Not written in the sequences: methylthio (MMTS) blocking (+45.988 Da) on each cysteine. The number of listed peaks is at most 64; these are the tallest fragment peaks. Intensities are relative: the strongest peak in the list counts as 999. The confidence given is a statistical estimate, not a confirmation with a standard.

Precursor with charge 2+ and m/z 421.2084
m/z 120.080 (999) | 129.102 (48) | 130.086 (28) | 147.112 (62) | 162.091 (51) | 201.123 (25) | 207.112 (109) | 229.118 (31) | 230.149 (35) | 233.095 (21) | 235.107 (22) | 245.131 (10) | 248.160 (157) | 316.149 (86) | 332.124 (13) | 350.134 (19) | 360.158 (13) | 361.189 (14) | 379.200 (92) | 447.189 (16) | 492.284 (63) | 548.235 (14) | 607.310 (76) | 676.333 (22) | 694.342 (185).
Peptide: FSDIMTK
Confidence in the match: high, 99%
Mods: none; Elemental formula: C37H60N8O12S; Precursor mass error: -3.4 ppm; Share of listed intensity explained: 97%; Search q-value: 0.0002; Neutral mass: 840.402 Da
Peak assignments:
120.080 → immonium F
129.102 → y1-H2O
130.086 → y1-NH3
147.112 → y1
201.123 → internal DI-CO
207.112 → a2
229.118 → internal DI
230.149 → y2-H2O
233.095 → internal MT
235.107 → b2
245.131 → internal IM
248.160 → y2
316.149 → internal SDI
332.124 → b3-H2O
350.134 → b3
360.158 → internal DIM
361.189 → y3-H2O
379.200 → y3
447.189 → internal SDIM
492.284 → y4
607.310 → y5
676.333 → y6-H2O
694.342 → y6

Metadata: Biological source: Marchantia polymorpha. The proteins underwent trypsin digestion. These are HCD spectra acquired on Orbitrap Exploris 480.